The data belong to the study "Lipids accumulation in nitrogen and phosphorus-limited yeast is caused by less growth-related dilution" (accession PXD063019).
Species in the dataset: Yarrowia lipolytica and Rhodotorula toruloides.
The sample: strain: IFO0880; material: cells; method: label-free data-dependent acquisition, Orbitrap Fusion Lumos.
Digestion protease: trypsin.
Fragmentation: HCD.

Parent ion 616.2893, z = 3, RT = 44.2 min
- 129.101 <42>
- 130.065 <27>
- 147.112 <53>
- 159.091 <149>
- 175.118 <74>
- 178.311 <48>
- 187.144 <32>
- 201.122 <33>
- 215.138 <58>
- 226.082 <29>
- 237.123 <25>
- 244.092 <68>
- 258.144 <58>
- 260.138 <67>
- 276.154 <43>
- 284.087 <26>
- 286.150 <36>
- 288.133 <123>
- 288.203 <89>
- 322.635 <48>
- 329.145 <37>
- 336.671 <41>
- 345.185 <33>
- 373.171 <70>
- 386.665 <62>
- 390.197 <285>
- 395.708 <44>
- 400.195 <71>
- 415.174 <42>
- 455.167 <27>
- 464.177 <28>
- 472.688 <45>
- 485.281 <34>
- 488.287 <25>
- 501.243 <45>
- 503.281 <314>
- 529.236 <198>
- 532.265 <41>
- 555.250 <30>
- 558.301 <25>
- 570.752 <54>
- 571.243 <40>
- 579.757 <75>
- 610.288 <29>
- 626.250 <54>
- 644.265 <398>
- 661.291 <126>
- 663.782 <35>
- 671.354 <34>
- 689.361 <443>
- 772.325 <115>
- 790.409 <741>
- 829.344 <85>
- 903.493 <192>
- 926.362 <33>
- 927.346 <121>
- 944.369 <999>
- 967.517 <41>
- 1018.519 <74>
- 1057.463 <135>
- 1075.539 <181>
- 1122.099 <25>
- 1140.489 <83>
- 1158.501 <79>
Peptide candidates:
#1 RENEDQGDITWINEK, very strong, 99%
Mods: none
Theoretical neutral mass: 1845.8493 Da
Precursor mass error: -1.8 ppm
Intensity explained: 89%
Cleavages seen: 13 of 14
Neutral mass: 1845.846 Da
Stretches of unproven order: R1-E2
Peak annotations:
147.11 → y(1)
276.15 → y(2)
390.20 → y(3)
503.28 → y(4)
689.36 → y(5)
345.19 → y(5)^2+
790.41 → y(6)
395.71 → y(6)^2+
903.49 → y(7)
1018.52 → y(8)
1075.54 → y(9)
286.15 → b(2)
400.20 → b(3)
529.24 → b(4)
644.27 → b(5)
322.64 → b(5)^2+
772.33 → b(6)
386.67 → b(6)^2+
829.34 → b(7)
415.17 → b(7)^2+
944.37 → b(8)
472.69 → b(8)^2+
1057.46 → b(9)
1158.50 → b(10)
579.76 → b(10)^2+
129.10 → y(1)-H2O
258.14 → y(2)-H2O
373.17 → y(3)-NH3
671.35 → y(5)-H2O
336.67 → y(5)-NH3^2+
626.25 → b(5)-H2O
926.36 → b(8)-H2O
927.35 → b(8)-NH3
464.18 → b(8)-NH3^2+
1140.49 → b(10)-H2O
570.75 → b(10)-H2O^2+
571.24 → b(10)-NH3^2+
663.78 → b(11)-H2O^2+
501.24 → a(4)
610.29 → parent-H2O^3+
187.14 → int IT-CO
215.14 → int IT
226.08 → int EN-H2O
244.09 → int EN
260.14 → int TW-CO
288.13 → int TW
159.09 → imm. W